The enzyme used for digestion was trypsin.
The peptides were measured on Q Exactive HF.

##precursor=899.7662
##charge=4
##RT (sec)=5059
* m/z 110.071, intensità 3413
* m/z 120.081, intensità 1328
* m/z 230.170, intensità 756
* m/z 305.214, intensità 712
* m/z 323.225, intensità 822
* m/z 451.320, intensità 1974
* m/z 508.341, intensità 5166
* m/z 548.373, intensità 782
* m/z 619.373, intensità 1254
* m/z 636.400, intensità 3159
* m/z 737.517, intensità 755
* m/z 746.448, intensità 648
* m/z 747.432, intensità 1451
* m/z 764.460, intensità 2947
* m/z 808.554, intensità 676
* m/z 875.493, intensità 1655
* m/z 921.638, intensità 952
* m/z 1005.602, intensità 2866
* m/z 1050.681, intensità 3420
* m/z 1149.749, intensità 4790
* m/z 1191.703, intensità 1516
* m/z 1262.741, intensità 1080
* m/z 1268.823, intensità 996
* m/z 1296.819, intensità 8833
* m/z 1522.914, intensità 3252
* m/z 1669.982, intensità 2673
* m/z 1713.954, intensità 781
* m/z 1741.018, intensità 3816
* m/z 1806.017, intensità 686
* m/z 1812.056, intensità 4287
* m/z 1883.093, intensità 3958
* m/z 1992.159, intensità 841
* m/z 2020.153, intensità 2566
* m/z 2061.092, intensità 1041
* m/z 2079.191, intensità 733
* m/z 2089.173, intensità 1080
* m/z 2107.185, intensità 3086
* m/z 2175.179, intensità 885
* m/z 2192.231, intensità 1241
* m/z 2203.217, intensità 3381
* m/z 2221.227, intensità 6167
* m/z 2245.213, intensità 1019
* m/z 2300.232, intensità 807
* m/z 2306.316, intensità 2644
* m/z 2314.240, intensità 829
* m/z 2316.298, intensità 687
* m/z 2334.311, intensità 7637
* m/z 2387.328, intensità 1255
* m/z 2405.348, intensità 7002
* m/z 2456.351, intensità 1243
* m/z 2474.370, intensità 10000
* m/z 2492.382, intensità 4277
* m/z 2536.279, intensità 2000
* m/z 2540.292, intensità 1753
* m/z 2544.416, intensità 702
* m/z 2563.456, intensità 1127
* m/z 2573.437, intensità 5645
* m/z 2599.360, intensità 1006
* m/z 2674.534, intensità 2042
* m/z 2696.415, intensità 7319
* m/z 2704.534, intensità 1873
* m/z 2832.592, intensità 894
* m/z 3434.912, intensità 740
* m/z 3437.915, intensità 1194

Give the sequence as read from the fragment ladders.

The precursor m/z of 899.7662 at charge 4+ translates to a neutral mass of 3595.036 Da.

Starting from water plus a proton (19.018), the y series reads from the C-terminus:
y1 451.320: +432.302 = K(+304.21)
y2 508.341: +57.021 = G
y3 636.400: +128.059 = Q
y4 764.460: +128.060 = Q
y6 1005.602: +241.142 = a gap (could be L/I + Q, in either order)
y8 1191.703: +186.101 = a gap (could be S + V, in either order)
y9 1262.741: +71.038 = A
y? 1713.954: +451.213 = an unassigned stretch
y? 2300.232: +586.278 = an unassigned stretch
From the final y ion to the full peptide (MH+): 1295.81 = an unassigned stretch

Take a proton (1.007) as the start and read the b series from the N-terminus:
b1 737.517: +736.510 = K(+304.21) with the terminal +304.21
b2 808.554: +71.037 = A
b3 921.638: +113.084 = L/I
b4 1050.681: +129.043 = E
b5 1149.749: +99.068 = V
b6 1296.819: +147.070 = F
b8 1522.914: +226.095 = a gap (could be E + P, in either order)
b9 1669.982: +147.068 = F
b10 1741.018: +71.036 = A
b11 1812.056: +71.038 = A
b12 1883.093: +71.037 = A
b13 2020.153: +137.060 = H
b14 2107.185: +87.032 = S
b15 2221.227: +114.042 = N
b16 2334.311: +113.084 = L/I
b17 2405.348: +71.037 = A
b18 2492.382: +87.034 = S
b20 2704.534: +212.152 = a gap (could be L/I + V, in either order)
b21 2832.592: +128.058 = Q

From b 2492.382, y 1005.602 and the neutral mass: 99.07 = V
From b 2704.534, y 1005.602 and the neutral mass: 113.09 = L/I

Combined: [+304.2071]-K[+304.2071]ALEVF<226.095>FAAAHSNLASVLQQQGK[+304.2071]. These steps give only the mass of each gap. Mass does not tell L from I, so L stands for either.

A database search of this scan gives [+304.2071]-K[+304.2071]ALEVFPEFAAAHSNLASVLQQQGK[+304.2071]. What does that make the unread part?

226.095 Da is PE, whose residues add up to 226.095.
Calculated mass 3595.034 Da; observed 3595.036 Da.

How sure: confident
Peaks accounted for:
- 451.32: y1
- 508.34: y2
- 636.40: y3
- 764.46: y4
- 1005.60: y6
- 1191.70: y8
- 1262.74: y9
- 1713.95: y13
- 2300.23: y19
- 737.52: b1
- 808.55: b2
- 921.64: b3
- 1050.68: b4
- 1149.75: b5
- 1296.82: b6
- 1522.91: b8
- 1669.98: b9
- 1741.02: b10
- 1812.06: b11
- 1883.09: b12
- 2020.15: b13
- 2107.19: b14
- 2221.23: b15
- 2334.31: b16
- 2405.35: b17
- 2492.38: b18
- 2704.53: b20
- 2832.59: b21
- 619.37: y3-NH3
- 746.45: y4-H2O
- 747.43: y4-NH3
- 875.49: y5-NH3
- 2089.17: b14-H2O
- 2316.30: b16-H2O
- 2387.33: b17-H2O
- 2474.37: b18-H2O
- 2573.44: b19-H2O
- 1268.82: a6
- 1992.16: a13
- 2079.19: a14
- 2306.32: a16
- 110.07: imm(H)
- 120.08: imm(F)
- 305.21: cleaved tag